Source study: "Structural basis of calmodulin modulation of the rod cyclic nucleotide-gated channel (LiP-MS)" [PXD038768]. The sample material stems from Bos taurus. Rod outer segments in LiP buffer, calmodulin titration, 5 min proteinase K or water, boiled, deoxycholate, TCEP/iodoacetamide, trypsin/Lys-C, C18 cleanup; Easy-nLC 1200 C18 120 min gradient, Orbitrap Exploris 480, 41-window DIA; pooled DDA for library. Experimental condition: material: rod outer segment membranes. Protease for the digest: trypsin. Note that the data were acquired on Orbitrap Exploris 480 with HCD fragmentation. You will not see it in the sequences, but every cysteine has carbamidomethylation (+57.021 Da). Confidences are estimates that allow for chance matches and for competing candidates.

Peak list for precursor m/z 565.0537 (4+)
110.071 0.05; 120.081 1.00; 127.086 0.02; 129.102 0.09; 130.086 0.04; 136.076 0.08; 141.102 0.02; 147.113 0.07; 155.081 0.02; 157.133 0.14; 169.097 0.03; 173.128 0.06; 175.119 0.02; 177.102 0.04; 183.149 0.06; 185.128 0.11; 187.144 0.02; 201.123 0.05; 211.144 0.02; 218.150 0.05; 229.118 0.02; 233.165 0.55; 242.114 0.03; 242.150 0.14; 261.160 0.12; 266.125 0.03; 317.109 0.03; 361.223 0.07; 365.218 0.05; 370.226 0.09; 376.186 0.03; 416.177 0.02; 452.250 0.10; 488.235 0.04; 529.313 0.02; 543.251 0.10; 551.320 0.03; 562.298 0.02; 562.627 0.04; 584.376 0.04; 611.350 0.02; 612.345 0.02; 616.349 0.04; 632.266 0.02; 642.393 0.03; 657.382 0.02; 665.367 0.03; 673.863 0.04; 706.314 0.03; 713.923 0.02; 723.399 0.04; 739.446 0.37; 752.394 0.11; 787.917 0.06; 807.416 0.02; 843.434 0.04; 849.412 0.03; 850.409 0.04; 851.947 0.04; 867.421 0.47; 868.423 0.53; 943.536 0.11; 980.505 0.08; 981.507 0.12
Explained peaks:
147.113: y_1 +K
584.376: y_5
361.223: y_6^2+ +H
616.349: y_10^2+
673.863: y_11^2+ +D
723.399: y_12^2+ +V
787.917: y_13^2+ +E
851.947: y_14^2+ +Q
242.114: b_3 +SGP
129.102: y_1-H2O
130.086: y_1-NH3
843.434: y_14-NH3^2+
665.367: b_7-H2O
110.071: immonium H
Likeliest peptide: SGPLSLQEVDERPQHPLQVK [high, 90%]
Mods: none; Error: -0.2 ppm; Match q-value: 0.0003; From protein: Phosphatidylethanolamine-binding protein 1 (PEBP1, P13696); Residues: 9-28; Protein's organism: Bos taurus; Neutral mass: 2256.186 Da; Order not fixed by the main ion series: S1-P3, L4-L6, E11-Q14, P16-V19